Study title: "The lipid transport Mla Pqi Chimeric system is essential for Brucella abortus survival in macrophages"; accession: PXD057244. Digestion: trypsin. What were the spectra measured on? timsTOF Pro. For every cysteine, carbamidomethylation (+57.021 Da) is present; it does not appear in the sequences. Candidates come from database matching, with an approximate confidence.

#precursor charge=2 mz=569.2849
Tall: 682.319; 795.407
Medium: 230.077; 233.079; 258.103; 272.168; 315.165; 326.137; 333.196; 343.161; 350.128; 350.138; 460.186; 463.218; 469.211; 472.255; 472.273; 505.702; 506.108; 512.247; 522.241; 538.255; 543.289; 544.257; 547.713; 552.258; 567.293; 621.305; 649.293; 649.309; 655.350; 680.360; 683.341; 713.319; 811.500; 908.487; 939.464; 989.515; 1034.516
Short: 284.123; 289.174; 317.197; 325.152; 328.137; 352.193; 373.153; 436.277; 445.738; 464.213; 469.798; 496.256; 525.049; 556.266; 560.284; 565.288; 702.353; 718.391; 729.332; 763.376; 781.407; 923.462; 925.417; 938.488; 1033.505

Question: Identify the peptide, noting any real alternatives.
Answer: NDLLDAYWK (near certain)

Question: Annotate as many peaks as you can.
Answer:
b2: 230.077
a3: 315.165
b3-H2O: 325.152
b3-NH3: 326.137
y2: 333.196
b3: 343.161
y7-H2O(2+): 445.738
int(LDAY): 463.218
y3: 496.256
y4: 567.293
y5: 682.319
y6: 795.407
y7: 908.487

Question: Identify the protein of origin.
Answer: (S)-2-haloacid dehalogenase (BruAb1_0587, Q57EG9), residues 83 to 91.

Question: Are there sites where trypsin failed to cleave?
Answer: None.